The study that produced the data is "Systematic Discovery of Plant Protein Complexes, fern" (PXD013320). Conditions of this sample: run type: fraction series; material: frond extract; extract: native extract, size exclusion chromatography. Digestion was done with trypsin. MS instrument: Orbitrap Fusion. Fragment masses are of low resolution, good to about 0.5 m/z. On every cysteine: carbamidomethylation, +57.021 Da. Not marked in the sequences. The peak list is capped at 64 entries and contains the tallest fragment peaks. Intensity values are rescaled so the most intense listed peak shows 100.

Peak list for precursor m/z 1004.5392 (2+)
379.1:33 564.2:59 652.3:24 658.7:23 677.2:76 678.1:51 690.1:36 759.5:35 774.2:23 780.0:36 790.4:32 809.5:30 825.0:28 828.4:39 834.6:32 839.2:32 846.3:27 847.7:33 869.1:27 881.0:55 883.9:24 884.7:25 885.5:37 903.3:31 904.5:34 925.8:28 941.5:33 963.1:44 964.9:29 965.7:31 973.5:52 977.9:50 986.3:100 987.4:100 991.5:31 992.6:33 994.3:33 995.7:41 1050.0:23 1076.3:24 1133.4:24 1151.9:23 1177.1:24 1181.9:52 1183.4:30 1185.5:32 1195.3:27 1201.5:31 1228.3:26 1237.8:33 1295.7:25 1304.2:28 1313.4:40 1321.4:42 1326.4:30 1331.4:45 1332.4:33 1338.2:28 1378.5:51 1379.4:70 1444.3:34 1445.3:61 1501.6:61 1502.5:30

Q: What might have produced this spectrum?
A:
- AATATTLGSTTELILGGAGFR (very strong, 99%)

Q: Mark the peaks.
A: 379.1 = y3; 564.2 = y6; 652.3 = y13-H2O++; 677.2 = y7; 774.2 = b9; 790.4 = y8; 903.3 = y9; 995.7 = precursor-H2O++; 1133.4 = y11; 1321.4 = y13; 1331.4 = b14; 1332.4 = b14 isotope; 1378.5 = y14; 1501.6 = b16; 1502.5 = b16 isotope

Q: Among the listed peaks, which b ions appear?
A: b9, b14 and b16.

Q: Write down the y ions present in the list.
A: y3, y6, y7, y8, y9, y11, y13 and y14.

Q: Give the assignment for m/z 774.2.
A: Identity of m/z 774.2: b9 - the first 9 residues (AATATTLGS), charge 1+.

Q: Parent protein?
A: Chalcone-flavonone isomerase family protein (KP509_33G035400, A0A8T2QNK5), residues 29 to 49.